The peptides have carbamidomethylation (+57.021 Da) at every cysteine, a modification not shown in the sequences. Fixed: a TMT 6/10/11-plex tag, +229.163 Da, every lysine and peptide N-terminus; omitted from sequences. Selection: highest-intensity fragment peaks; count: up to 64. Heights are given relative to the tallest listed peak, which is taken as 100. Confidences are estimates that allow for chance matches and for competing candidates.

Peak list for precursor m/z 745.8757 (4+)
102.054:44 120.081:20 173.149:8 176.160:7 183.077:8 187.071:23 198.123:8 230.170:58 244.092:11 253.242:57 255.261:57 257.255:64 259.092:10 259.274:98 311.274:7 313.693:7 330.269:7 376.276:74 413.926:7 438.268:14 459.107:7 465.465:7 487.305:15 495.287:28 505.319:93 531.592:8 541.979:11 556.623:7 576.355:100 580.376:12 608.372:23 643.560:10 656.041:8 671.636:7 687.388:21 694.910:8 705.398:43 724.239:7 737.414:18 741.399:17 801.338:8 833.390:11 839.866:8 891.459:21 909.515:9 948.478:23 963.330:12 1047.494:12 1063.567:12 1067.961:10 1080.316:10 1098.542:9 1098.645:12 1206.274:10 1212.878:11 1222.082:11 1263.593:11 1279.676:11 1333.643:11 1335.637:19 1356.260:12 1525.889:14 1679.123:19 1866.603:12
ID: HAGIEM[Oxidation]AKEEFGEEGGEEAEK
Reliability: 99%
Modifications: oxidation on M6
Elemental formula: C119[13C]12H205N28[15N]3O45S
Precursor error: -0.1 ppm
Matched intensity: 47%
Bonds covered: 11 of 20
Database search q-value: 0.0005
Organism: Mytilus galloprovincialis
Neutral mass: 2979.474 Da
Residues the ladder does not order: H1-A2, M6-F11, G12-E14, G16-E17
Assigned peaks:
102.054: immonium E
120.081: immonium F
230.170: tag ion
244.092: EGG internal
376.276: y1
438.268: b2
487.305: y2-H2O
495.287: b3
505.319: y2
576.355: y3
580.376: a4
608.372: b4
687.388: y4-H2O
705.398: y4
737.414: b5
891.459: y6
948.478: y7
1263.593: y10

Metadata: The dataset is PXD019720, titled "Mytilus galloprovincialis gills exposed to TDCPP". Sampled organism(s): Mytilus galloprovincialis. Experimental condition: run type: fraction series; material: gills; mixed conditions: control, solvent control (acetone) and TDCPP 10 µg/L at 7 and 28 days; extract: high pH reversed-phase peptide fraction; fraction: fraction 3. The protease here was trypsin. The peptides were measured on LTQ Orbitrap Elite.